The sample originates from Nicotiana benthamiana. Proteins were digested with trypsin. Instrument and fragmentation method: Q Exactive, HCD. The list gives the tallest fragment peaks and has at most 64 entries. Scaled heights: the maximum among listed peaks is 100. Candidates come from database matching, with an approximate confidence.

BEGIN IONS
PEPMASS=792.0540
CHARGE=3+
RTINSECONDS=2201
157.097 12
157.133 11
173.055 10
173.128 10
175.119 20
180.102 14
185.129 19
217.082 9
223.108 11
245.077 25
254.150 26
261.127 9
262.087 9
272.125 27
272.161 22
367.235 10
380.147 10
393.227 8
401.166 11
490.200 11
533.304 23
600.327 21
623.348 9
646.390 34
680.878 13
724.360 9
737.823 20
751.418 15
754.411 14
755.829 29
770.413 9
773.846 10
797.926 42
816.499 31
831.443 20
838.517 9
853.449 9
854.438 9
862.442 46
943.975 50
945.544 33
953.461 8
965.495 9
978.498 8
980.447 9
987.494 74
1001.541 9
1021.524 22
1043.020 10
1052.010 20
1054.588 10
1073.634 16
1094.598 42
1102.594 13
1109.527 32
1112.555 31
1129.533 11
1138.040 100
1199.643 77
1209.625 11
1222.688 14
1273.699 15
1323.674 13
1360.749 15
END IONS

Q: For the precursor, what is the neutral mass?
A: The neutral mass is 2373.140 Da, from (m/z − 1.00728) × 3.

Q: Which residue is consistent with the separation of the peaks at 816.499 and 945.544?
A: Taking the difference yields 129.045, in agreement with glutamate (E), residue mass 129.043.

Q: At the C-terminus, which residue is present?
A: R, arginine.

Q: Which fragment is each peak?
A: 157.097 = b2 | 173.055 = internal GD | 175.119 = y1 | 217.082 = internal ES | 245.077 = internal DE | 272.125 = b3 | 380.147 = internal ESY | 401.166 = b4 | 533.304 = y5 | 646.390 = y6 | 680.878 = y13++ | 754.411 = y14++ | 797.926 = y15++ | 816.499 = y8 | 853.449 = y16-H2O++ | 862.442 = y16++ | 943.975 = y17++ | 945.544 = y9 | 978.498 = y18-H2O++ | 987.494 = y18++ | 1043.020 = y19-H2O++ | 1052.010 = y19++ | 1073.634 = y10 | 1109.527 = y20++ | 1129.533 = y21-NH3++ | 1138.040 = y21++ | 1273.699 = y12 | 1360.749 = y13

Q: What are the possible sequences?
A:
* VGDESYESFSAEKEGILSSLAR - 99%
Looks chimeric with: ALSLPTGLGIVC(cam)ASPK (2+), giving 185.129 = b2 | 272.161 = b3 | 831.443 = y8 | 1001.541 = y10 | 1102.594 = y11 | 1199.643 = y12